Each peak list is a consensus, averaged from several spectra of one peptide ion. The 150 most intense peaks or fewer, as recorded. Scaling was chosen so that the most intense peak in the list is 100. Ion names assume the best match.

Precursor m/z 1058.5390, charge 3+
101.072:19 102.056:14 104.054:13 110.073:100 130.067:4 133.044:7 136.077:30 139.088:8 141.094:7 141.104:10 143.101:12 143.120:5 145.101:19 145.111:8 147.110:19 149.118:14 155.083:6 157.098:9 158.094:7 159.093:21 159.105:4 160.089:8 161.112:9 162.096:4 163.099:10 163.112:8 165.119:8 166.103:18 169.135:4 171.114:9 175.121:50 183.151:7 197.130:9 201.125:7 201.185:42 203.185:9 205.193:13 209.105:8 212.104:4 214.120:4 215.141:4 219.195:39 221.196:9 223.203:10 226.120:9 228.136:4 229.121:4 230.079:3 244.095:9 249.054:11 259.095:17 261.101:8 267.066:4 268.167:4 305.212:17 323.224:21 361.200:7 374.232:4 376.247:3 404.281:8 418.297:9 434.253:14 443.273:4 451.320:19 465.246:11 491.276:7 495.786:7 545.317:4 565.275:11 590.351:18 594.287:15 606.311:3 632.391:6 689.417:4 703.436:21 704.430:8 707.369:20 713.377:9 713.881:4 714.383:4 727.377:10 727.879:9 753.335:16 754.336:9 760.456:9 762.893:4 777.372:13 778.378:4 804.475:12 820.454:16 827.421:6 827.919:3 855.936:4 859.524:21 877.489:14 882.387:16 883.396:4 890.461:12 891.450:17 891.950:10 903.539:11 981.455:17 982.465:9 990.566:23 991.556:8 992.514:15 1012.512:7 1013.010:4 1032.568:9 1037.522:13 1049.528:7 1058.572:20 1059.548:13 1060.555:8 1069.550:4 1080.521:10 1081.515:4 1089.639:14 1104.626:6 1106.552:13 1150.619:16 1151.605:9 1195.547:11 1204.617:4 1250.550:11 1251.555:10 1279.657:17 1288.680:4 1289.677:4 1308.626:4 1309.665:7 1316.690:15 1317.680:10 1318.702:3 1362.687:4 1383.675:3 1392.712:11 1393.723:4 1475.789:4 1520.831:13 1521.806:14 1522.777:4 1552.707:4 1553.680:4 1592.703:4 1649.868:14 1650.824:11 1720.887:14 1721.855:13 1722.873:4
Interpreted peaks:
y1: 175.121
y6: 606.311
y8: 777.372
y9: 890.461
y10: 1037.522
y11: 1150.619
y12: 1279.657
y13: 1392.712
y15: 1520.831
y16: 1649.868
y17: 1720.887
b1: 465.246
b2: 594.287
b3: 707.369
b4: 820.454
b5: 877.489
b6: 992.514
b7: 1049.528
b8: 1106.552
b10: 1316.690
b11++: 727.377
b12++: 762.893
b13++: 827.421
b14++: 855.936
b15++: 891.450
b17++: 1012.512
y1-NH3: 158.094
a10: 1288.680
internal-GGP: 212.104
internal-GN[Deamidated]G: 230.079
internal-GPL: 268.167
imm. E: 102.056
imm. M: 104.054
imm. H: 110.073
imm. C(cam): 133.044
cleaved tag: 305.212
b11++ isotope: 727.879
y8 isotope: 778.378
b13++ isotope: 827.919
b15++ isotope: 891.950
b17++ isotope: 1013.010
y11 isotope: 1151.605
a10 isotope: 1289.677
b10 isotope: 1317.680
b10 2nd isotope: 1318.702
y13 isotope: 1393.723
Assignment: [iTRAQ8plex]-C[Carbamidomethyl]EIIGN[Deamidated]GGPLHAEGALELFLGNAGTAMR (almost certain)
Molecular formula: C130[13C]7H221N38[15N]O43S2; Calculated mass: 3172.5952 Da; Explained intensity: 36%; Bonds covered: 21 of 27; Source protein: 3-phosphoshikimate 1-carboxyvinyltransferase (aroA, P0A6D3); Taxon: Escherichia coli

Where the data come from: Derived from Escherichia coli. Peptides were fragmented with HCD.